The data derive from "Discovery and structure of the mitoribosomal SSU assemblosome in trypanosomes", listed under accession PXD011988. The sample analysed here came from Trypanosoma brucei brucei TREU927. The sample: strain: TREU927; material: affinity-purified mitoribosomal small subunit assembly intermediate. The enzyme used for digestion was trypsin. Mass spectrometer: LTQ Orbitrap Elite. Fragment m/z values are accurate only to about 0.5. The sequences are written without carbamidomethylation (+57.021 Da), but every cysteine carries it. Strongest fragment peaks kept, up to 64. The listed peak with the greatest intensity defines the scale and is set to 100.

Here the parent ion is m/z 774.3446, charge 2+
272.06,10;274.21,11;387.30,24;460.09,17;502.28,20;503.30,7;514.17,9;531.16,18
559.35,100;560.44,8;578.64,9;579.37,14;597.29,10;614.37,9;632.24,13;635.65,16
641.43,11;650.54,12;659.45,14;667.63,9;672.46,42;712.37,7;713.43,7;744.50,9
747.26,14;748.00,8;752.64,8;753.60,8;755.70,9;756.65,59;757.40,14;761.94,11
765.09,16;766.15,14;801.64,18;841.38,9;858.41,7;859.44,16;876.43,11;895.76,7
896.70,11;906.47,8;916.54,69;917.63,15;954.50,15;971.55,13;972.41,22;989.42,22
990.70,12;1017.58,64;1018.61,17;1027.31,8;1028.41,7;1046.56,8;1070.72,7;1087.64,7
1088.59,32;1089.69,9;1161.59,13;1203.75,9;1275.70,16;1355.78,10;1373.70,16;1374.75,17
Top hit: DDNDATDELGDLVR (0.99)
Monoisotopic mass: 1546.6747 Da | Mass error: -0.0 ppm | Explained intensity: 59% | Backbone bonds with an ion: 12 of 13 | Organism: Trypanosoma brucei | Neutral mass: 1546.675 Da
Interpreted peaks:
272.06,10 "?";274.21,11 "y2";387.30,24 "y3";460.09,17 "b4";502.28,20 "y4";503.30,7 "?";514.17,9 "b5-NH3";531.16,18 "b5"
559.35,100 "y5";560.44,8 "y5 M+1";578.64,9 "?";579.37,14 "?";597.29,10 "?";614.37,9 "?";632.24,13 "b6";635.65,16 "?"
641.43,11 "?";650.54,12 "?";659.45,14 "y12++";667.63,9 "?";672.46,42 "y6";712.37,7 "?";713.43,7 "?";744.50,9 "?"
747.26,14 "b7";748.00,8 "?";752.64,8 "?";753.60,8 "?";755.70,9 "?";756.65,59 "?";757.40,14 "?";761.94,11 "?"
765.09,16 "?";766.15,14 "?";801.64,18 "?";841.38,9 "?";858.41,7 "b8-H2O";859.44,16 "?";876.43,11 "b8";895.76,7 "?"
896.70,11 "?";906.47,8 "?";916.54,69 "y8";917.63,15 "y8 M+1";954.50,15 "?";971.55,13 "?";972.41,22 "b9-NH3";989.42,22 "b9"
990.70,12 "?";1017.58,64 "y9";1018.61,17 "y9 M+1";1027.31,8 "?";1028.41,7 "?";1046.56,8 "b10";1070.72,7 "y10-H2O";1087.64,7 "?"
1088.59,32 "y10";1089.69,9 "y10 M+1";1161.59,13 "b11";1203.75,9 "y11";1275.70,16 "?";1355.78,10 "?";1373.70,16 "b13";1374.75,17 "b13 M+1"